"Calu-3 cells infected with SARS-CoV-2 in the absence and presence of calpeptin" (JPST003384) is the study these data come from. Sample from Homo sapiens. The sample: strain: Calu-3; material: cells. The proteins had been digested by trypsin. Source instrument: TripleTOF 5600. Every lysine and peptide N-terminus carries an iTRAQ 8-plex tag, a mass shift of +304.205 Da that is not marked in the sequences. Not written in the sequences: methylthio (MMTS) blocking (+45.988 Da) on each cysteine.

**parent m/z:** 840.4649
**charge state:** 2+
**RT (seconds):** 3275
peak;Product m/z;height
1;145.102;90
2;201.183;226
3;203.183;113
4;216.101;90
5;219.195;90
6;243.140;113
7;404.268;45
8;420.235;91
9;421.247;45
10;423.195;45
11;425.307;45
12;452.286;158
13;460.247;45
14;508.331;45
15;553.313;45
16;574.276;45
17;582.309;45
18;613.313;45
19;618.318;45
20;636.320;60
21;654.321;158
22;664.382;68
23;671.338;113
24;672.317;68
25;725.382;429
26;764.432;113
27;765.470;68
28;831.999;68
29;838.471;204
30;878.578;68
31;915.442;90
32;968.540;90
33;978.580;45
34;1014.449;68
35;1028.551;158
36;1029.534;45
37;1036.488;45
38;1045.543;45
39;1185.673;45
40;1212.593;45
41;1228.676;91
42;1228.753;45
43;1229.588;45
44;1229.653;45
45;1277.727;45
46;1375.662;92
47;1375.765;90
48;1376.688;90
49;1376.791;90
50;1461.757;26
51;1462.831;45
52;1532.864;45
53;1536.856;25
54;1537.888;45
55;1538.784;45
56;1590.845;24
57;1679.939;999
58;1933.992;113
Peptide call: FTVLLMPNGPMR, probability 0.99
PTMs: only the fixed ones; Molecular formula: C69[13C]7H126N19[15N]O18S2; Monoisotopic mass: 1678.9206 Da; Mass error: -3.2 ppm; Intensity explained: 37%; Cleavages seen: 8 of 11; Protein: Proliferation-associated protein 2G4 (PA2G4, Q9UQ80); Protein positions: 321-332; Residues the ladder does not order: T2-V3, P10-R12
Ions assigned: {"452.286": "b1", "460.247": "y4", "574.276": "y5", "654.321": "y6-NH3", "671.338": "y6", "765.470": "b4", "878.578": "b5", "915.442": "y8", "1028.551": "y9", "1228.676": "y11", "1277.727": "b9", "1679.939": "prec"}